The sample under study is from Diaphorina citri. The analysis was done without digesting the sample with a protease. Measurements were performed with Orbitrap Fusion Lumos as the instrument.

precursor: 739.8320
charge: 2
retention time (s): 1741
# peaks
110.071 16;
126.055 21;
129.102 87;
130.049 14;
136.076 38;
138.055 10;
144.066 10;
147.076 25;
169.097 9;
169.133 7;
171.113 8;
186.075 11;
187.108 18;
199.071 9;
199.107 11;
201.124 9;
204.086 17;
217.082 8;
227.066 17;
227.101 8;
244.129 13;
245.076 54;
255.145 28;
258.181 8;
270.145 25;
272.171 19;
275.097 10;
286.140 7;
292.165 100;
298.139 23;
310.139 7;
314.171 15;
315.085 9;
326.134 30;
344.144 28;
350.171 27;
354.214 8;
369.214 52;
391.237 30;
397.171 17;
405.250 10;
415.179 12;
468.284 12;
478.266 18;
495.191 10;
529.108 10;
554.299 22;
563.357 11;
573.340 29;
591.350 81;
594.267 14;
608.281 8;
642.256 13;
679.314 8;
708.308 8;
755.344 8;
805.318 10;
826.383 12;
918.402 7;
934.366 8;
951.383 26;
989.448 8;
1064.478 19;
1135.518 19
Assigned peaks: 147.08 [y1 +Q] | 310.14 [y2 +Y] | 594.27 [y4 +HF] | 708.31 [y5 +N] | 1064.48 [y8 +LNE] | 1135.52 [y9 +A] | 245.08 [b2 +ED] | 344.14 [b3 +V] | 415.18 [b4 +A] | 130.05 [y1-NH3] | 934.37 [y7-NH3] | 227.07 [b2-H2O] | 326.13 [b3-H2O] | 397.17 [b4-H2O] | 217.08 [a2] | 286.14 [internal DVA] | 495.19 [internal NENH] | 110.07 [immonium H] | 136.08 [immonium Y]
Candidates:
#1 EDVALNENHFYQ [0.99]
Mods: none
Error: +1.4 ppm
Matched intensity: 28%
Cleavages seen: 7 of 11
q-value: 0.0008
Protein's organism: Diaphorina citri
Order taken from the database: E1-D2, L5-E7, H9-F10